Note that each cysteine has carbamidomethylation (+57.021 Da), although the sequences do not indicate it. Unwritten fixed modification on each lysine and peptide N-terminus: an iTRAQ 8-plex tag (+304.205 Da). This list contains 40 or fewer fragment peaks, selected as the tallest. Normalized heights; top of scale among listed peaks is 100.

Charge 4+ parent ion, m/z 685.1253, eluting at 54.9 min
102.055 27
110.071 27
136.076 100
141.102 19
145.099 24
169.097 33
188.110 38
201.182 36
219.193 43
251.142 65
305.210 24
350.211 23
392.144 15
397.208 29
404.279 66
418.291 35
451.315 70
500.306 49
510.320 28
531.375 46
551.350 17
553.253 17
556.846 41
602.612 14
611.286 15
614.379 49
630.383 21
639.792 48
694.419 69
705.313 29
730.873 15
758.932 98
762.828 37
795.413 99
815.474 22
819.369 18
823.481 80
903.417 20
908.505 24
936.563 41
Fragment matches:
- y1, 451.315
- y2, 614.379
- b3^2+, 500.306
- b4^2+, 556.846
- b5^2+, 630.383
- b6^2+, 694.419
- b7^2+, 758.932
- b8^2+, 815.474
- imm. E, 102.055
- imm. Y, 136.076
- whole tag, 305.210
Candidate: FKDIFQEIYDSEYK (0.99)
Mods: only the fixed ones | Elemental formula: C107[13C]21H193N26[15N]3O36 | Explained intensity: 36% | Bond coverage: 8 of 13 | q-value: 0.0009 | Species: Penaeus vannamei | Observed mass: 2736.472 Da

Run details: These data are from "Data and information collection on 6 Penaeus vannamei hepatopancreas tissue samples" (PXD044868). organism=Penaeus vannamei. Hepatopancreas protein extraction, iTRAQ labelling of pooled subgroups (3 per group), LC-MS/MS on a Q Exactive HF. Sample conditions: material: hepatopancreas; treatment: white spot syndrome virus infection; time: 12 h post infection. Digested with trypsin. Acquisition was done on Q Exactive HF.